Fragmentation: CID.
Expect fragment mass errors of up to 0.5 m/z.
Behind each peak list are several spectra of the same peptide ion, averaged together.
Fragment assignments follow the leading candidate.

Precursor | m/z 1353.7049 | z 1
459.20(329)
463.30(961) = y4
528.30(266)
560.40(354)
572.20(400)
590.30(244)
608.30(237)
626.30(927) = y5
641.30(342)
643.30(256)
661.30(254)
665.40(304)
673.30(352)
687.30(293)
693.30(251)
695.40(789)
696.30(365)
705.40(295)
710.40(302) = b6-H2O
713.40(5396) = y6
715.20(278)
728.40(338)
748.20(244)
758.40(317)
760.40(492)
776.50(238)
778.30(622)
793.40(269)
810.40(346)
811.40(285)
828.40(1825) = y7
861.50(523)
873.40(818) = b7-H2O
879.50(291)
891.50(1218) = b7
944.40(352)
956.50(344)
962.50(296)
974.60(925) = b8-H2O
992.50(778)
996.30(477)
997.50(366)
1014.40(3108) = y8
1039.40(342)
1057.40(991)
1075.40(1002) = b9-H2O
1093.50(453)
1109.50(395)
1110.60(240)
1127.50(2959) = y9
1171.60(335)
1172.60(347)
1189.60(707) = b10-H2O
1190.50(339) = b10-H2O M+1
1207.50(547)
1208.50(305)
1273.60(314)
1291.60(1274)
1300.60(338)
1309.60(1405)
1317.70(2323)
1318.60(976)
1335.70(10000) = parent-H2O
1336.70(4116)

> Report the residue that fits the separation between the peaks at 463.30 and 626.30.
The gap amounts to 163.00; the matching residue is tyrosine (Y) at residue mass 163.06.

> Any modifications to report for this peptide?
No reportable modification.

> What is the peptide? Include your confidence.
LIIWDSYTTNK (prob. 0.99)

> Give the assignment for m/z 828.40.
m/z 828.40 is due to y7, that is, the last 7 residues (DSYTTNK), charge 1+.

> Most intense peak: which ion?
What appears at m/z 1335.70 is parent-H2O, namely the whole peptide after loss of water.

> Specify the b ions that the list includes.
b7.